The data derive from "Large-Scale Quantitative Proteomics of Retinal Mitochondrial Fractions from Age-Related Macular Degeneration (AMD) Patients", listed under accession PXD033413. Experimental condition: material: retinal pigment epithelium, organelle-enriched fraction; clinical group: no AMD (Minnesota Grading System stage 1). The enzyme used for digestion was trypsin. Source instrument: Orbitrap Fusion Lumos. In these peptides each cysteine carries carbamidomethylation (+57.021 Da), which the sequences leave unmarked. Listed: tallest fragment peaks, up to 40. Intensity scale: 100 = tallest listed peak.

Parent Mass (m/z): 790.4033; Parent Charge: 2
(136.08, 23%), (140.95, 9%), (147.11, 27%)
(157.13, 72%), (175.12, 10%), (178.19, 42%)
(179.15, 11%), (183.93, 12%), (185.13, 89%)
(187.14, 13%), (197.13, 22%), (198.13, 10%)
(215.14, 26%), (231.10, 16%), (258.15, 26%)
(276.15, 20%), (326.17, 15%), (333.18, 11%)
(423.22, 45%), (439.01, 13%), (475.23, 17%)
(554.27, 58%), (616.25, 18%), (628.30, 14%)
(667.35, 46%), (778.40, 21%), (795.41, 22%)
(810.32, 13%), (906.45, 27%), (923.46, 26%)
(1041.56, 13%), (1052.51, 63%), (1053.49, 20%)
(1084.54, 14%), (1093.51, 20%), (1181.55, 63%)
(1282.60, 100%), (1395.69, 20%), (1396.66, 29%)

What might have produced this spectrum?
LALTEEQQLMFEK
Est. probability: 0.99
Other possibilities: none found

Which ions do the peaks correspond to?
y1 = 147.11; y2 = 276.15; y3 = 423.22; y4 = 554.27; y5 = 667.35; y6 = 795.41; y7 = 923.46; y8 = 1052.51; y9 = 1181.55; y10 = 1282.60; b2 = 185.13; y2-H2O = 258.15; a2 = 157.13; int. LT-CO = 187.14; int. LT-H2O = 197.13; int. LT = 215.14; int. TE = 231.10

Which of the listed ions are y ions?
y1, y2, y3, y4, y5, y6, y7, y8, y9 and y10.